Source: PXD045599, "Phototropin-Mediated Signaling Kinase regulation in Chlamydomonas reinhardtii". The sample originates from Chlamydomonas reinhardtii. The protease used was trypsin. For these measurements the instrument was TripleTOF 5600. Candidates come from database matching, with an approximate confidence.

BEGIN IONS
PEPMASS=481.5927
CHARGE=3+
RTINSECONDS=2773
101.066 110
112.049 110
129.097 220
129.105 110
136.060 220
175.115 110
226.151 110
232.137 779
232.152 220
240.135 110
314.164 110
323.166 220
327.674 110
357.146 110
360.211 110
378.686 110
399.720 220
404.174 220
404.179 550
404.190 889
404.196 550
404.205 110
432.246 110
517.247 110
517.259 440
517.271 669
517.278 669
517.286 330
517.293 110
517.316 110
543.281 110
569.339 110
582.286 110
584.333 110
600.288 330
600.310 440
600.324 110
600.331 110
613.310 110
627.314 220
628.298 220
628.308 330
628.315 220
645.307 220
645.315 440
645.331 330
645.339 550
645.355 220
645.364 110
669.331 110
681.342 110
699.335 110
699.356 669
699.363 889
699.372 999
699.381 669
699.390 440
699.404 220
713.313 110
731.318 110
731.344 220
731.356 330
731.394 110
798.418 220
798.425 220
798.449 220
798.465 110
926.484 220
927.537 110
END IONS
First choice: KPTSGEVVQLGDGR [near certain, 99%]
Monoisotopic mass: 1441.7525 Da
Error: +2.6 ppm
Explained intensity: 34%
Protein match: 20 kDa chaperonin, chloroplastic (CHLRE_12g505850v5, A8IJY7)
Protein's organism: Chlamydomonas reinhardtii
Precursor neutral mass: 1441.756 Da
Order taken from the database: K1-P2, T3-E6, G11-D12
Annotation: 175.115 -> y1+, 232.137 -> y2+, 404.190 -> y4+, 517.271 -> y5+, 645.331 -> y6+, 323.166 -> y6++, 226.151 -> b2+, 600.288 -> b6+, 699.363 -> b7+, 798.425 -> b8+, 399.720 -> b8++, 926.484 -> b9+, 627.314 -> y6-H2O+, 628.308 -> y6-NH3+, 314.164 -> y6-H2O++, 600.310 -> y12-H2O++, 582.286 -> b6-H2O+, 681.342 -> b7-H2O+